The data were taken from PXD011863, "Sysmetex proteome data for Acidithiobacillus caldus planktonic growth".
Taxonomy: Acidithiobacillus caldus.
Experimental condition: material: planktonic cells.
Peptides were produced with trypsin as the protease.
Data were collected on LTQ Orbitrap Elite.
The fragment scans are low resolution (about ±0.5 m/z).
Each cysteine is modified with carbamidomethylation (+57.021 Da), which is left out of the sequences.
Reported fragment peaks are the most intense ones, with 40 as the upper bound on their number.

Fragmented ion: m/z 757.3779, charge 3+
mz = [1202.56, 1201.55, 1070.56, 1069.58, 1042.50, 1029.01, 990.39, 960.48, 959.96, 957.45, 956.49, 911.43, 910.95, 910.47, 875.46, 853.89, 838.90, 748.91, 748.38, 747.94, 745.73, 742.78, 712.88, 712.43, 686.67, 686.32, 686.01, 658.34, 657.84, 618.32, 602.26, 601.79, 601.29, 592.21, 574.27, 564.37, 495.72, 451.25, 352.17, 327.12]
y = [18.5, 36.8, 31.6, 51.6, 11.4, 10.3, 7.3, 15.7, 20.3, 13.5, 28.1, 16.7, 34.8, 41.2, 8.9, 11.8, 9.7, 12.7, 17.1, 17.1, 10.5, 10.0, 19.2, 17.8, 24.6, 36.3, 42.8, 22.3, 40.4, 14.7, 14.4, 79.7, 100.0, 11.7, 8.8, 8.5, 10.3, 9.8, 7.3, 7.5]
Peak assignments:
m/z 574.27: y4
m/z 875.46: y7 +TEA
m/z 990.39: y8 +D
m/z 495.72: y8(2+)
m/z 1201.55: y10 +PN
m/z 601.29: y10(2+)
m/z 657.84: y11(2+) +I
m/z 853.89: y14(2+) +NYD
m/z 910.47: y15(2+) +I
m/z 959.96: y16(2+) +V
m/z 686.01: y17(3+) +H
m/z 352.17: b3 +ITH
m/z 451.25: b4 +V
m/z 564.37: b5 +I
m/z 956.49: b8 +NYD
m/z 1069.58: b9 +I
m/z 957.45: b8 M+1
m/z 1070.56: b9 M+1
m/z 1202.56: y10 M+1
Candidate: ITHVINYDIPNDTEAYVHR (confidence 0.99)
Mods: none | Calculated mass: 2269.1127 Da | Precursor error: -0.4 ppm | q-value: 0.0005 | Protein: ATP-dependent RNA helicase DeaD (deaD, A0A1E7YSS2) | Location: 315-333 | Protein's organism: Acidithiobacillus caldus | Observed mass: 2269.112 Da | Order not fixed by the main ion series: I1-T2, N6-D8, P10-N11, T13-A15, Y16-R19